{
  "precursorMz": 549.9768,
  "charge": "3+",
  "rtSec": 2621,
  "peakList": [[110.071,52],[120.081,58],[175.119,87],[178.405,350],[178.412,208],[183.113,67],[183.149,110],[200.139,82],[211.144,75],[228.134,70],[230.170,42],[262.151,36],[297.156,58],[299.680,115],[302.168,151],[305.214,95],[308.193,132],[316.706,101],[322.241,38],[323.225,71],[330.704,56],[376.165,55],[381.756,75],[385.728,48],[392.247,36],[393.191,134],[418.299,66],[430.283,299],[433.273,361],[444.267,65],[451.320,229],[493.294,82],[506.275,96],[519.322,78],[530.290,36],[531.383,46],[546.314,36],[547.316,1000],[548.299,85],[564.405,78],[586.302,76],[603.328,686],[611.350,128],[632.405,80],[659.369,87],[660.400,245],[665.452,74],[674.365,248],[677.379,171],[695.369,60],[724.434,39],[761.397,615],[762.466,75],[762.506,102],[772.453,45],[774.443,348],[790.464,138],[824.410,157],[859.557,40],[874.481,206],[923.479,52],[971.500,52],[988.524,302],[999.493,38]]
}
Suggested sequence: [+304.2071]-QNINLSAPIMSR
Estimated confidence: firm, 99%
Molecular formula: C64[13C]7H123N19[15N]2O21S
Calculated mass: 1646.9099 Da
Precursor mass error: -0.8 ppm
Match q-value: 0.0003
Protein: DNA replication licensing factor MCM6 (MCM6, Q14566)
Position in protein: 518-529
Protein's organism: Homo sapiens
Residues the ladder does not order: none
Fragment matches: b2 547.316, y5 603.328, y7 761.397, b1 433.273, b4 774.443, y9 988.524, y6 674.365, b3 660.400, y8 874.481, y5++ 302.168, y3 393.191, internal PI-CO 183.149, y4 506.275, intact tag 305.214, y1 175.119, internal NI-CO 200.139, a3 632.405, a2 519.322, y5-NH3 586.302, internal PI 211.144, internal NI 228.134, y3-NH3 376.165, y9-NH3 971.500, y2 262.151, b2-NH3 530.290
Looks chimeric with: [+304.2071]-ENFEVLC[+57.0215]K[+304.2071], 3+, precursor 549.64. Ions: y1 451.320, b2 548.299, y2 611.350, b3 695.369, y3 724.434, b4 824.410, b5 923.479

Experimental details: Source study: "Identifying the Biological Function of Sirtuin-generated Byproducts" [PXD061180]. The sample is from Homo sapiens. Conditions of this sample: strain: HCT116; material: cell lysate; extract: soluble fraction after 48-58 °C heat gradient; multiplexed treatments: water control, O-acetyl-ADP-ribose, ADP-ribose, nicotinamide, NAD, AMP (1 mM each). The digestion used trypsin. Fragment spectra were generated by HCD and measured on Orbitrap Fusion Lumos.